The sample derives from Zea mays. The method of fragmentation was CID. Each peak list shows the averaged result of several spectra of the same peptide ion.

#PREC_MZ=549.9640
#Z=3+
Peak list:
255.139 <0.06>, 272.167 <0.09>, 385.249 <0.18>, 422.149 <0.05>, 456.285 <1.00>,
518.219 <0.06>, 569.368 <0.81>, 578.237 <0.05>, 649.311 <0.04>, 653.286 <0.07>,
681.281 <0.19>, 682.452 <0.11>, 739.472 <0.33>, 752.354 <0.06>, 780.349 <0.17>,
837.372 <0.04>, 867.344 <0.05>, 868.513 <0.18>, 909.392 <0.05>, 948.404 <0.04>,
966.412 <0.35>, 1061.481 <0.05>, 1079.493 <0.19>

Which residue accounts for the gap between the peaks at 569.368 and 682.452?
The distance between the peaks is 113.084, which fits the residue mass of leucine or isoleucine (L/I), 113.084.

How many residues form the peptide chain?
Residue count: 14.

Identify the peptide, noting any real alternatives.
MKEEYVEGLIAIPR
Match confidence: almost certain
Runners-up: none in contention

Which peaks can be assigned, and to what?
y4	456.285
y5	569.368
b8	966.412
y7	739.472
b9	1079.493
b5	681.281
y3	385.249
y8	868.513
b6	780.349
y6	682.452
y2	272.167
a5	653.286
a6	752.354
y2-NH3	255.139
b4	518.219
b7	909.392
EEY internal	422.149
b9-H2O	1061.481
b8-H2O	948.404

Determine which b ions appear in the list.
b4, b5, b6, b7, b8 and b9.

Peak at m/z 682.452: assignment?
The m/z 682.452 peak is y6, meaning the last 6 residues (LIAIPR), charge 1+.

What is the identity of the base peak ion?
m/z 456.285 is labelled y4, which refers to the last 4 residues (AIPR), charge 1+.

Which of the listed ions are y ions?
y2, y3, y4, y5, y6, y7 and y8.